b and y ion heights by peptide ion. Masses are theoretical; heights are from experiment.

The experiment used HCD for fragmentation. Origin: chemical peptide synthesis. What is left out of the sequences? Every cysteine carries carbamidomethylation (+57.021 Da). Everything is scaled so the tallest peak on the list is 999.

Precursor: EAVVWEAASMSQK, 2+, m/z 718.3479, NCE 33
147.113 218 y1
201.087 999 b2
275.171 83 y2
300.155 791 b3
362.203 389 y3
399.224 87 b4
493.244 187 y4
519.240 27 y9(2+)
580.276 294 y5
585.303 50 b5
651.313 264 y6
722.350 550 y7
851.393 553 y8
1037.472 824 y9
1136.541 355 y10
1235.609 62 y11

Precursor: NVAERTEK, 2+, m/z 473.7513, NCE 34
147.113 34 y1
214.119 451 b2
285.156 218 b3
331.677 14 y5(2+)
367.196 5 y6(2+)
377.203 3 y3
662.347 692 y5
733.384 999 y6
832.452 161 y7

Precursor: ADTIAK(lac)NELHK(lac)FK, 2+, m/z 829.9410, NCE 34
147.113 628 y1
187.071 344 b2
288.119 999 b3
294.181 433 y2
401.203 203 b4
494.297 587 y3
631.356 650 y4
744.440 249 y5
786.399 159 b7
873.483 122 y6
987.526 687 y7
1187.642 579 y8
1258.679 977 y9
1365.701 162 b11

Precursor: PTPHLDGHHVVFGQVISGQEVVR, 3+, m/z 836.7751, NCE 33
175.119 444 y1
199.108 239 b2
274.187 296 y2
433.219 248 b4
496.738 360 b9(2+)
546.273 228 b10(2+)
595.807 84 b11(2+)
687.378 308 y6
761.881 121 b14(2+)
774.410 814 y7
855.411 230 b8
887.495 999 y8
986.563 419 y9
992.470 154 b9
1107.082 140 y20(2+)
1114.621 134 y10
1155.609 304 y21(2+)
1171.643 676 y11
1190.607 92 b11
1318.711 645 y12
1417.780 496 y13
1516.848 147 y14

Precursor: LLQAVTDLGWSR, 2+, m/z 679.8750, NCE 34
175.119 133 y1
227.175 188 b2
262.151 79 y2
355.234 259 b3
426.271 170 b4
448.230 59 y3
505.252 279 y4
525.340 13 b5
618.336 637 y5
623.333 22 y11(2+)
733.363 273 y6
834.410 999 y7
933.479 684 y8
1004.516 912 y9
1132.575 472 y10
1245.659 33 y11

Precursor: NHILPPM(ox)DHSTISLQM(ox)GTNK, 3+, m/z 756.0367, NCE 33
147.113 75 y1
252.109 999 b2
261.156 74 y2
362.203 27 y3
365.193 544 b3
419.225 61 y4
478.277 127 b4
566.260 48 y5
724.346 25 y13(2+)
730.354 32 b13(2+)
846.390 110 y15(2+)
894.435 58 y8
894.916 78 y16(2+)
952.953 28 b17(2+)
1007.519 23 y9
1108.567 44 y10

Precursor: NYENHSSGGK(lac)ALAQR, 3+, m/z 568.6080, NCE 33
175.119 270 y1
244.153 37 y4(2+)
278.114 65 b2
279.672 23 y5(2+)
303.178 152 y2
329.633 9 b5(2+)
374.215 650 y3
379.730 56 y6(2+)
407.156 26 b3
487.299 716 y4
558.336 999 y5
573.744 13 b10(2+)
592.313 130 y11(2+)
609.263 17 b11(2+)
649.334 80 y12(2+)
658.258 51 b5
713.855 146 y13(2+)
745.290 52 b6
758.452 64 y6
795.387 74 y14(2+)
815.473 75 y7
832.322 41 b7
872.495 148 y8
889.344 29 b8
946.365 241 b9
959.527 229 y9
1046.559 345 y10
1146.481 50 b10
1183.618 19 y11
1217.518 48 b11